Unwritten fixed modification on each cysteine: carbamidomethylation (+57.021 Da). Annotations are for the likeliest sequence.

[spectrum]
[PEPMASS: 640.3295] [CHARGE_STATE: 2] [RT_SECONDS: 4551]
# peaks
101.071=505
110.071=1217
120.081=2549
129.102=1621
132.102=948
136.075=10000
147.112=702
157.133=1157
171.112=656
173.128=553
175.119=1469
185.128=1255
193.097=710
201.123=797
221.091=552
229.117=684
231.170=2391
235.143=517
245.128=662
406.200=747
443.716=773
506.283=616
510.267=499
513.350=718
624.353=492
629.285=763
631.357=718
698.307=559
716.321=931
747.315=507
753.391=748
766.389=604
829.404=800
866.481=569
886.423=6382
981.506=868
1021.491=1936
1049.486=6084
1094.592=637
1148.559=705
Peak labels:
132.10: y1 +L
231.17: y2 +V
629.29: b5
716.32: b6 +S
829.40: b7 +L
886.42: b8 +G
443.72: b8++
1049.49: b9 +Y
1148.56: b10 +V
698.31: b6-H2O
406.20: b7-H2O++
1021.49: a9
171.11: int(LG)
173.13: int(SL-CO)
193.10: int(GY-CO)
201.12: int(SL)
221.09: int(GY)
229.12: int(DL)
136.08: Y immonium
Proposed peptide: RDDLESLGYVL, probability 0.99
PTMs: none; Theoretical neutral mass: 1278.6456 Da; Share of listed intensity explained: 66%; Bonds covered: 6 of 10; Specificity: one end was not made by the enzyme

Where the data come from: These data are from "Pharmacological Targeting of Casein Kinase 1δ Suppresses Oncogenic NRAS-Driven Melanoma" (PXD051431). Sample source (organism): Homo sapiens. Conditions of this sample: material: cells; treatment: bait: FLAG-S-USP46; extract: tandem affinity purification (anti-FLAG then S-protein). Protein cleavage by trypsin. Instrument = Q Exactive; fragmentation = HCD.